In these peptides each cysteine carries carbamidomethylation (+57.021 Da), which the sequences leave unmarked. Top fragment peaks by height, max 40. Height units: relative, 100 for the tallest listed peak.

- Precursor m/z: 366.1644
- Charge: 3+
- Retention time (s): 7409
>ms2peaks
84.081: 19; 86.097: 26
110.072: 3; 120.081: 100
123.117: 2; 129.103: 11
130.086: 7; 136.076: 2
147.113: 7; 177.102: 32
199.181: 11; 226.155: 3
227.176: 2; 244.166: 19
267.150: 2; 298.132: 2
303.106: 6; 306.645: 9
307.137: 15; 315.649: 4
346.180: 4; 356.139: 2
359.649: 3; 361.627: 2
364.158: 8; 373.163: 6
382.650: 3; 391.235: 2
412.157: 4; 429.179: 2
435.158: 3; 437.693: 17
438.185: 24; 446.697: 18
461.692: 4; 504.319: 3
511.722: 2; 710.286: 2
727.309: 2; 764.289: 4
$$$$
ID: GFFDQAFVK and a calcium ion in place of two protons (+37.947 Da), position not fixed by the fragments - 30%; something unlisted - 70%
Explained peaks: 84.081 imm K-NH3 | 120.081 imm F | 129.103 y1-H2O | 130.086 y1-NH3 | 147.113 y1 | 177.102 a2 | 298.132 y7+++ | 364.158 y6-H2O++ | 373.163 y6++ | 437.693 y7-H2O++ | 438.185 y7-NH3++ | 446.697 y7++ | 511.722 y8-NH3++ | 727.309 y6-H2O

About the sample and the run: Species listed for the study: Caenorhabditis elegans and Homo sapiens. Peptides were produced with trypsin as the protease. Instrument: Q Exactive HF (fragmentation by HCD).